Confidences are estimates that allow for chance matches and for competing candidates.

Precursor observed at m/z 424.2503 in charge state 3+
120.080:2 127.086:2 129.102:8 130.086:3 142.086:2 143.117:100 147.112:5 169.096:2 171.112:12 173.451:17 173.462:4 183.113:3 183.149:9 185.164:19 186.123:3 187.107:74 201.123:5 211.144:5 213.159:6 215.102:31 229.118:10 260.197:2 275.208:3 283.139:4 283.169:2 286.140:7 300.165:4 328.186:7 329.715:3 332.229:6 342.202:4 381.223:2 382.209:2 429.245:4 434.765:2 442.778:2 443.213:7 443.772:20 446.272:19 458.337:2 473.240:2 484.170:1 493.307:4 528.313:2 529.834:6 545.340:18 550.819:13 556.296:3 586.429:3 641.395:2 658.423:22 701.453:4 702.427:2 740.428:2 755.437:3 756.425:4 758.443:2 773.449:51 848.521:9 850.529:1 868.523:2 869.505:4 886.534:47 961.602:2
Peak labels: 147.112 = y(1) +K, 275.208 = y(2) +K, 332.229 = y(3) +G, 446.272 = y(4) +N, 545.340 = y(5) +V, 658.423 = y(6) +L, 329.715 = y(6)^2, 773.449 = y(7) +D, 886.534 = y(8) +L, 443.772 = y(8)^2, 493.307 = y(9)^2 +V, 550.819 = y(10)^2 +D, 171.112 = b(2) +GI, 286.140 = b(3) +D, 129.102 = y(1)-H2O, 130.086 = y(1)-NH3, 429.245 = y(4)-NH3, 528.313 = y(5)-NH3, 641.395 = y(6)-NH3, 755.437 = y(7)-H2O, 756.425 = y(7)-NH3, 868.523 = y(8)-H2O, 869.505 = y(8)-NH3, 434.765 = y(8)-H2O^2, 143.117 = a(2), 185.164 = int VL-CO, 186.123 = int GK, 187.107 = int DV-CO, 201.123 = int ID-CO, 213.159 = int VL, 215.102 = int DV, 229.118 = int ID, 300.165 = int NGK, 328.186 = int IDV, 342.202 = int LDL, 443.213 = int DVLD
Best candidate: GIDVLDLVNGKK (confidence 0.99)
Mods: none
Explained intensity: 85%
Cleavages seen: 10 of 11
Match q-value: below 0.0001
Order not shown by the fragments: G1-I2

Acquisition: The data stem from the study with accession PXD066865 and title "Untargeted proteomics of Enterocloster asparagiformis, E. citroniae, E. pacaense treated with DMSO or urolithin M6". Recorded for this sample: material: cell lysate; treatment: vehicle (DMSO); time: 4 h. Proteins were subjected to digestion with trypsin. Mass spectrometer used: Orbitrap Fusion.